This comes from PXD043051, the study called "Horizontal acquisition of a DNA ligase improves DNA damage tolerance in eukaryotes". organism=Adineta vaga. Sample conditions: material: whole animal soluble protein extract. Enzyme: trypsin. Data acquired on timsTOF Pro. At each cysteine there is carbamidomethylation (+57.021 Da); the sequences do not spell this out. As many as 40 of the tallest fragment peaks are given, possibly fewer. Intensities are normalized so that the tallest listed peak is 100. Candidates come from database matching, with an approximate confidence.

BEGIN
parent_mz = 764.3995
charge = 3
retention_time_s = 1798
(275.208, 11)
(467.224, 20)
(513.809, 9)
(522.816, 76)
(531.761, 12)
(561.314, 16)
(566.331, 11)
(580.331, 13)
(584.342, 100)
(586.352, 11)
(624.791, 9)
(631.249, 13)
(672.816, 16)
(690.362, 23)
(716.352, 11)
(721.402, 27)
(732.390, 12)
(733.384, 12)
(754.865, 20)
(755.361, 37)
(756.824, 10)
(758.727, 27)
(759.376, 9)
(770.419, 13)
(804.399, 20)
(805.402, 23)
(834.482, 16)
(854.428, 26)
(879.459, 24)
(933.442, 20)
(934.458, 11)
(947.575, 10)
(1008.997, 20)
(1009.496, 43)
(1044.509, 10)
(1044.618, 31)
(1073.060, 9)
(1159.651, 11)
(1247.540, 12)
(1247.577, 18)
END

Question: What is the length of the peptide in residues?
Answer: 19 residues in total.

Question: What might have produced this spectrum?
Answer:
* RYIQENEQADPLIHPPDKK (confidence 0.99)

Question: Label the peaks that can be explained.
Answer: y2 (275.208), y5 (584.342), y6 (721.402), y7 (834.482), y8 (947.575), y9 (1044.618), y9++ (522.816), y10 (1159.651), y10++ (580.331), b4 (561.314), b5 (690.362), b6 (804.399), b7 (933.442), b7++ (467.224), b10 (1247.577), b11++ (672.816), b14++ (854.428), b17++ (1008.997), b18++ (1073.060), y5-H2O (566.331), y9-H2O++ (513.809), p-NH3+++ (758.727), b17++ 13C (1009.496)

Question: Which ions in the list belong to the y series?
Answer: y2, y5, y6, y7, y8, y9 and y10.